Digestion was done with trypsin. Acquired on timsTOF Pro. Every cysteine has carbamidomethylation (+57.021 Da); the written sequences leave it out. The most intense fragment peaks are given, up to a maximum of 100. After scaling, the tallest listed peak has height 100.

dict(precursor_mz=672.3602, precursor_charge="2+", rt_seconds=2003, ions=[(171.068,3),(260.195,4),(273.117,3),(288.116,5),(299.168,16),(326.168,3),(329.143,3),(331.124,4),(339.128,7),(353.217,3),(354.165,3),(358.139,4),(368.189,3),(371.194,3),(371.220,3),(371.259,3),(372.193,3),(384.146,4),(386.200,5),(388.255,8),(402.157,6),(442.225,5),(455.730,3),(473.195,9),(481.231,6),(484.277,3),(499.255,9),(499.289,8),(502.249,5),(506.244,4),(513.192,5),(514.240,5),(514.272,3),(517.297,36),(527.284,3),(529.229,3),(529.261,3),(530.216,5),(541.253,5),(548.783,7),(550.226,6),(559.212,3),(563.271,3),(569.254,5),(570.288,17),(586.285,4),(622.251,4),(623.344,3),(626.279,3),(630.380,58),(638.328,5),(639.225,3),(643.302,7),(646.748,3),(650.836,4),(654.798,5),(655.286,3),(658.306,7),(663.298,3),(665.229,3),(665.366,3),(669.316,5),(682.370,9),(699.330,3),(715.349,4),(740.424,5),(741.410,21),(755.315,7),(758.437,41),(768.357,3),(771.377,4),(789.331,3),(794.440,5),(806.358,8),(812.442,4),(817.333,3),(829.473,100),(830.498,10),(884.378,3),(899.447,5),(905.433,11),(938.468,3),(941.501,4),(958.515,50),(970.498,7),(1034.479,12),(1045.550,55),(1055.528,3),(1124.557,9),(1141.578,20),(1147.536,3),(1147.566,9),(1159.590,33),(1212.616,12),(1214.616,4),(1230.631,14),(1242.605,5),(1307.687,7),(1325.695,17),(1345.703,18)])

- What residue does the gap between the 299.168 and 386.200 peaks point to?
  Spacing 87.032 -> serine (S), residue mass 87.032.

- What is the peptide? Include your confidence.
  LANSEAQIEQIK [high]

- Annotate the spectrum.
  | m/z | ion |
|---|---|
| 260.195 | y(2)+ |
| 273.117 | internal-ANS |
| 288.116 | internal-SEA |
| 299.168 | b(3)+ |
| 329.143 | internal-EAQ |
| 331.124 | internal-NSE |
| 368.189 | b(4)-H2O+ |
| 371.194 | internal-QIE |
| 386.200 | b(4)+ |
| 388.255 | y(3)+ |
| 402.157 | internal-ANSE |
| 442.225 | internal-EAQI |
| 484.277 | internal-IEQI |
| 499.289 | y(4)-H2O+ |
| 514.272 | y(9)-H2O++ |
| 517.297 | y(4)+ |
| 569.254 | b(6)-NH3+ |
| 586.285 | b(6)+ |
| 630.380 | y(5)+ |
| 740.424 | y(6)-H2O+ |
| 741.410 | y(6)-NH3+ |
| 758.437 | y(6)+ |
| 812.442 | y(7)-NH3+ |
| 829.473 | y(7)+ |
| 941.501 | y(8)-NH3+ |
| 958.515 | y(8)+ |
| 1045.550 | y(9)+ |
| 1141.578 | y(10)-H2O+ |
| 1159.590 | y(10)+ |
| 1212.616 | y(11)-H2O+ |
| 1230.631 | y(11)+ |

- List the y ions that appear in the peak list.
  y2, y3, y4, y5, y6, y7, y8, y9, y10 and y11.